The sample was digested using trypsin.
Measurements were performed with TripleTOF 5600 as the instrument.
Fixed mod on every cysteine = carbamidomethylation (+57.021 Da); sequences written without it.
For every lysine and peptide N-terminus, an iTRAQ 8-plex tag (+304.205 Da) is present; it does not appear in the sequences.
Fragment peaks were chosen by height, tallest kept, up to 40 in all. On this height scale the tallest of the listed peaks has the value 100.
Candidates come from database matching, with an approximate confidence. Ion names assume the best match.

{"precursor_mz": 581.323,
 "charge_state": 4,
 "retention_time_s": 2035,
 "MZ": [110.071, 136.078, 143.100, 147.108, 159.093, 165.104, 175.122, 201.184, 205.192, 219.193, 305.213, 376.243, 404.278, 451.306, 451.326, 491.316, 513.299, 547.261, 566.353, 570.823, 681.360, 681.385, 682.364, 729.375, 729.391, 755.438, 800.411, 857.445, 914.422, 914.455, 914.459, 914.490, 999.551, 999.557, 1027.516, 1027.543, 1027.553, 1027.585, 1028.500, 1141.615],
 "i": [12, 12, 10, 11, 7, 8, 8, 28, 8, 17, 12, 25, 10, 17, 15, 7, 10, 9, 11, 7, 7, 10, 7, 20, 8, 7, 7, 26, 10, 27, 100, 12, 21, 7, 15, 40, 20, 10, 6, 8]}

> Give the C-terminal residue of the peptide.
Residue: lysine (K).

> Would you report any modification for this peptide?
No reportable modification.

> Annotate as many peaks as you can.
m/z 451.33: y1+ +K
m/z 566.35: y2+ +D
m/z 681.36: y3+ +D
m/z 376.24: b1+ +A
m/z 513.30: b2+ +H
m/z 729.39: b4+ +TD
m/z 800.41: b5+ +A
m/z 857.45: b6+ +G
m/z 914.46: b7+ +G
m/z 1027.54: b8+ +L
m/z 570.82: b9++ +I
m/z 999.55: a8+
m/z 110.07: immonium H
m/z 305.21: cleaved tag

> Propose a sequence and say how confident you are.
AHTDAGGLILLFQDDK
Confidence: probable
Close rivals: none close

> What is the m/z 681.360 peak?
m/z 681.360 is identified as y3+, representing the last 3 residues (DDK), charge 1+.

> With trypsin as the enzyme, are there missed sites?
Zero missed sites.